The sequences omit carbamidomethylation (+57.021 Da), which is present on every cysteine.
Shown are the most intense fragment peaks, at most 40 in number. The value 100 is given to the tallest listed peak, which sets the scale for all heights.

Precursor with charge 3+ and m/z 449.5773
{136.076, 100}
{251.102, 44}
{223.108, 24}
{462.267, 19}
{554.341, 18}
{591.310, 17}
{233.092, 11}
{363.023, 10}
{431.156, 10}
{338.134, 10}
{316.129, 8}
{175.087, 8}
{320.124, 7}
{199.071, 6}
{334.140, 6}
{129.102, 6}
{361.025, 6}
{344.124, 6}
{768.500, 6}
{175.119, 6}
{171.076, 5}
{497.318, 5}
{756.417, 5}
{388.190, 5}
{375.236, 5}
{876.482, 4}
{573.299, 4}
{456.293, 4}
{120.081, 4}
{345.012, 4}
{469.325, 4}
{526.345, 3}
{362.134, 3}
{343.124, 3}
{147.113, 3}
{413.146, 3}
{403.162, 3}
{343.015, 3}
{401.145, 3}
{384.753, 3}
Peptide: LRGGLGW[+15.9949]ESSLR
P(correct): 90%
Modified residues: oxidation on W7 | Theoretical neutral mass: 1345.7102 Da | Error: -0.1 ppm | Explained intensity: 22% | Bond coverage: 6 of 11 | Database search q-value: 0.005 | Protein: DNA (cytosine-5)-methyltransferase 3A (DNMT3A, Q9Y6K1) | Species: Homo sapiens | Observed mass: 1345.710 Da | Residues the ladder does not order: L1-L5, S10-L11
Fragment annotation:
  462.267 y4
  554.341 b6
  591.310 y5
  175.119 y1
  497.318 b5
  756.417 b7
  388.190 y6-H2O²⁺
  375.236 y3
  573.299 y5-H2O
  469.325 a5
  526.345 a6

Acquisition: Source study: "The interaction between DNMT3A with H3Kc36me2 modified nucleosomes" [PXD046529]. In terms of species, the sample is from Homo sapiens. Sample conditions: material: recombinant DNMT3A1 (1-427) in complex with H3Kc36me2 nucleosomes; treatment: EDC/sulfo-NHS cross-linking; extract: gel bands above DNMT3A1 1-427, tryptic digest. Digested with trypsin. Spectra were acquired on Orbitrap Fusion Lumos.